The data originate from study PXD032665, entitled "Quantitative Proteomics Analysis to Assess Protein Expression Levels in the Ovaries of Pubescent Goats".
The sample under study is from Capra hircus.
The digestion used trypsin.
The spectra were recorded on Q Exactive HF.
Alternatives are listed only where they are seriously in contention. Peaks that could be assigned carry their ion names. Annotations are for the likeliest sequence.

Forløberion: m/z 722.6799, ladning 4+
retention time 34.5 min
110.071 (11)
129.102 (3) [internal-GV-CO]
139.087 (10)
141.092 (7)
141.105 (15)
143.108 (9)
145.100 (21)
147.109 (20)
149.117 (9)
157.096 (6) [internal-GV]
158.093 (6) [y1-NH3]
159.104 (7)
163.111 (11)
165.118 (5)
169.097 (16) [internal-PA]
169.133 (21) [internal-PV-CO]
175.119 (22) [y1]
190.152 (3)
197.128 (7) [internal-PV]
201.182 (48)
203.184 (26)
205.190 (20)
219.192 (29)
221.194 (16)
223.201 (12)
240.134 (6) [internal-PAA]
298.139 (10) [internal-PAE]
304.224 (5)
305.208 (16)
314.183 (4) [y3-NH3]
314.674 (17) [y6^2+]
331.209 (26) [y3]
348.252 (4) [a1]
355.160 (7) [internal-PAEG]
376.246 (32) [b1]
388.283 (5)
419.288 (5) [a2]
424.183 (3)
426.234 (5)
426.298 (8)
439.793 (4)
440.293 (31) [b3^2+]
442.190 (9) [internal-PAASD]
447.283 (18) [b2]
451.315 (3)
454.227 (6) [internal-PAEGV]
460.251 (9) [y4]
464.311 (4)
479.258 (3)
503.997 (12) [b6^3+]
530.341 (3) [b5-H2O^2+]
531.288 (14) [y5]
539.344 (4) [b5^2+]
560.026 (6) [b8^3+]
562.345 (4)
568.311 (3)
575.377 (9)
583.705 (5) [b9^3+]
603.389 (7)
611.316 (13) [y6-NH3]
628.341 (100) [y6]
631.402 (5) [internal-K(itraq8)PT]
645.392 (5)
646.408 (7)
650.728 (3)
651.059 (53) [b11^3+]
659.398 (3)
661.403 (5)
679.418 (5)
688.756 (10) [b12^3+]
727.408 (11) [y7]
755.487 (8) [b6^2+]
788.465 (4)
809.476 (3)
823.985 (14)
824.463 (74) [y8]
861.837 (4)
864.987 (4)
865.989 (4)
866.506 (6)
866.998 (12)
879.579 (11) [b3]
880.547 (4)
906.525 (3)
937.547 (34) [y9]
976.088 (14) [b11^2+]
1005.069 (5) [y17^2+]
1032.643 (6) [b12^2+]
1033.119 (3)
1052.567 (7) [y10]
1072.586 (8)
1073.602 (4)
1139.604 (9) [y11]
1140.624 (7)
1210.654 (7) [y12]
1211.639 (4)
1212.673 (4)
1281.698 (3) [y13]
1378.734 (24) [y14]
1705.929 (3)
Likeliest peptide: (itraq8)-AAK(itraq8)PTK(itraq8)PAASDLPVPAEGVR
Confidence: 99%
Molecular formula: C108[13C]21H219N34[15N]3O36; Theoretical neutral mass: 2886.7059 Da; Precursor mass error: -5.3 ppm; Matched intensity: 60%; Measured neutral mass: 2886.690 Da